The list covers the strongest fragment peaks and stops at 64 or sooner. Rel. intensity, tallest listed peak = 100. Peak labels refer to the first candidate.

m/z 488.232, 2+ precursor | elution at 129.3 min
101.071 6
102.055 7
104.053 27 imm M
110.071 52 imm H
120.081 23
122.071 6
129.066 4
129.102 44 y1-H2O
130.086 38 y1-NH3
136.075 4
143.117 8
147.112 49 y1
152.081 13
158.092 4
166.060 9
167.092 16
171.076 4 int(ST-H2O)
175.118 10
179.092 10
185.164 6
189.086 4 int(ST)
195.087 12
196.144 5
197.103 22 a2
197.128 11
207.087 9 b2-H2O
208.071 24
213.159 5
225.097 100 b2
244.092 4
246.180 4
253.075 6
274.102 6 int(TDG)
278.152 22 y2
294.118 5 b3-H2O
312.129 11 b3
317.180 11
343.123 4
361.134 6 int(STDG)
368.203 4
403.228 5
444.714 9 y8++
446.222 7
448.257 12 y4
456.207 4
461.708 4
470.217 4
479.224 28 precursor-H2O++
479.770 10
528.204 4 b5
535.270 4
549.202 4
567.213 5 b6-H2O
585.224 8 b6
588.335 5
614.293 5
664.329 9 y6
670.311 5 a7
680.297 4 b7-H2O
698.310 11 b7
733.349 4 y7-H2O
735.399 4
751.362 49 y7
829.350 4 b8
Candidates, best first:
  SHSTDGLMK (99%)
Modifications: none | Share of listed intensity explained: 67% | Backbone bonds with an ion: 7 of 8 | Species: Brugia malayi | Precursor neutral mass: 974.449 Da | Residues whose order the peaks leave open: T4-D5

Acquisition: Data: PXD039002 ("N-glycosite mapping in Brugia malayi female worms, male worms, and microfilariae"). Sample organism: Brugia malayi. The sample: material: whole worms; time: adult male; treatment: PNGase F deglycosylation in 18O water; extract: total tryptic peptides (no enrichment). Digested with trypsin. The instrument was Q Exactive.